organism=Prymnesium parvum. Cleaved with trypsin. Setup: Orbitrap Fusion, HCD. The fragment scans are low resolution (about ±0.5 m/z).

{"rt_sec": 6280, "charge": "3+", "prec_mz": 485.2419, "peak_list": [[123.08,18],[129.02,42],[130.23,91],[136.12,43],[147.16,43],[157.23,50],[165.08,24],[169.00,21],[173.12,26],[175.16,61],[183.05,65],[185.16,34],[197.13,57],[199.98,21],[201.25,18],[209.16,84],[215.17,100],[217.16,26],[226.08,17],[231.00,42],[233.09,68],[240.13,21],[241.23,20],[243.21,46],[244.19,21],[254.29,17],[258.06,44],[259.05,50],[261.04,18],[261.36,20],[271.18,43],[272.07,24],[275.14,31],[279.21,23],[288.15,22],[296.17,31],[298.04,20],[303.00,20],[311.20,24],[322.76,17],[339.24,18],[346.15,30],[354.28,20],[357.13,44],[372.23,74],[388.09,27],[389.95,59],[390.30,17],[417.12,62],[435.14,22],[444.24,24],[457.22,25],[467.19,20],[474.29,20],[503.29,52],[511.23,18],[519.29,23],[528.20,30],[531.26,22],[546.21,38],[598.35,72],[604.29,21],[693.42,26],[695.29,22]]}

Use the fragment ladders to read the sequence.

The 3+ precursor at m/z 485.2419 corresponds to a neutral mass of 1452.704 Da.

y-ion series, C-terminus onward, starting at 19.018 (water plus a proton):
y1 147.16: +128.14 = K/Q
y2 275.14: +127.98 = K/Q
y3 346.15: +71.01 = A
y4 417.12: +70.97 = A
y5 546.21: +129.09 = E
y6 693.42: +147.21 = F
From: last y ion; to: whole peptide (MH+); difference: 760.29 = residues left unassigned

b ladder, starting at 1.007 for a proton, read from the N-terminus:
b2 243.21: +242.20 = possibly E + L/I, or K/Q + N (order not shown)
b3 390.30: +147.09 = F
b4 503.29: +112.99 = L/I

The complement of y 693.42 lies 258.01 from b 503.29: maybe E + E

Combined: (242.20 Da)FL(258.01 Da)FEAA(K/Q)(K/Q). These steps give only the mass of each gap. I and L are not distinguished.

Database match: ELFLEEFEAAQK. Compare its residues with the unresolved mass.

242.20: EL, 242.127 by calculation
258.01: EE, 258.085 by calculation
Its calculated mass is 1452.714 Da, and the precursor gives 1452.704.

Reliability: 0.99
Peak assignments: 147.16 (y1), 275.14 (y2), 346.15 (y3), 417.12 (y4), 546.21 (y5), 693.42 (y6), 243.21 (b2), 390.30 (b3), 503.29 (b4), 519.29 (b8 2+), 129.02 (y1-H2O), 215.17 (a2)